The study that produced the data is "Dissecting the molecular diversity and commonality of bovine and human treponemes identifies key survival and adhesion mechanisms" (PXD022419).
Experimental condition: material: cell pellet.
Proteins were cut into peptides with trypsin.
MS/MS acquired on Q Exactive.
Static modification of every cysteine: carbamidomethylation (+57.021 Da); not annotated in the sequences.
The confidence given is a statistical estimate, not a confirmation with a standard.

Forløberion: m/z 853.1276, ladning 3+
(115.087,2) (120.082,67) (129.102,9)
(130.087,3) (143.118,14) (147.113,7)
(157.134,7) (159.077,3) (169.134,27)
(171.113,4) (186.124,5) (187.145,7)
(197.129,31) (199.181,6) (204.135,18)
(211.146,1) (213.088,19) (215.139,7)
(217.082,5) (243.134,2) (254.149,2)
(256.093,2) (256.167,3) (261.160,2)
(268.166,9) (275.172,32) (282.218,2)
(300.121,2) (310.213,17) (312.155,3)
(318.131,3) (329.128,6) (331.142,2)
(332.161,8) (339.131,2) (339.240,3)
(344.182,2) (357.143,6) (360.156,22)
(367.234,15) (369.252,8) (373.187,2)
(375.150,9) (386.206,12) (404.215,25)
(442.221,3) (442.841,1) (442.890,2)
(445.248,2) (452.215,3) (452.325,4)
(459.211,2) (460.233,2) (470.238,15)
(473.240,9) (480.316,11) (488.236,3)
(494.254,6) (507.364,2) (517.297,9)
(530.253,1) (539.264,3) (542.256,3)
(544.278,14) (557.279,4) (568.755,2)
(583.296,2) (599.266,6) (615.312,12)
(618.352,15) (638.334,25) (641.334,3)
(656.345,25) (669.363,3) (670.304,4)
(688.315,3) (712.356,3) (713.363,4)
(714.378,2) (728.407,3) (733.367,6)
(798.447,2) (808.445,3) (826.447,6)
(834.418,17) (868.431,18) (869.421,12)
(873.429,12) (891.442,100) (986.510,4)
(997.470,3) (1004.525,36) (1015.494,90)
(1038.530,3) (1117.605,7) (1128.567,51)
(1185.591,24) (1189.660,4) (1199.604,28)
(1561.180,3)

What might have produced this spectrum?
GIPVICSVPDFLAALIGTDTLEAGK
Match confidence: 99%
Other possibilities: nothing close

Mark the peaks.
| m/z | ion |
|---|---|
| 120.082 | immonium F |
| 129.102 | y1-H2O+ |
| 130.087 | y1-NH3+ |
| 143.118 | a2+ |
| 147.113 | y1+ |
| 159.077 | int. GT |
| 169.134 | int. PV-CO |
| 171.113 | b2+ |
| 186.124 | y2-H2O+ |
| 187.145 | int. TL-CO |
| 197.129 | int. PV |
| 204.135 | y2+ |
| 211.146 | int. IP |
| 213.088 | int. PD |
| 215.139 | int. TL |
| 217.082 | int. TD |
| 243.134 | int. LE |
| 256.167 | int. LAA |
| 261.160 | int. FL |
| 268.166 | b3+ |
| 275.172 | y3+ |
| 300.121 | int. TDT-H2O |
| 310.213 | int. IPV |
| 312.155 | int. VPD |
| 318.131 | int. TDT |
| 339.240 | a4+ |
| 344.182 | int. TLE |
| 360.156 | int. PDF |
| 367.234 | b4+ |
| 369.252 | int. LAAL |
| 373.187 | int. VIC |
| 375.150 | int. GTDT |
| 386.206 | y4-H2O+ |
| 404.215 | y4+ |
| 452.325 | a5+ |
| 459.211 | int. DTLE |
| 473.240 | int. PDFL |
| 480.316 | b5+ |
| 494.254 | y10-NH3++ |
| 517.297 | y5+ |
| 544.278 | int. PDFLA |
| 557.279 | int. PVICS |
| 615.312 | int. PDFLAA |
| 618.352 | y6+ |
| 656.345 | int. PVICSV |
| 733.367 | y7+ |
| 808.445 | b8-H2O+ |
| 826.447 | b8+ |
| 834.418 | y8+ |
| 873.429 | y9-H2O+ |
| 891.442 | y9+ |
| 986.510 | y10-H2O+ |
| 1004.525 | y10+ |
| 1038.530 | b10+ |
| 1117.605 | y11+ |
| 1185.591 | b11+ |

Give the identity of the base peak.
The ion y9+ gives the peak at m/z 891.442; it corresponds to the last 9 residues (GTDTLEAGK), charge 1+.

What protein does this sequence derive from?
Carbohydrate kinase, FGGY family protein (FUT82_04330, A0A0B7GVZ8, Treponema phagedenis), residues 183 to 207.

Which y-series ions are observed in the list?
y1, y2, y3, y4, y5, y6, y7, y8, y9, y10 and y11.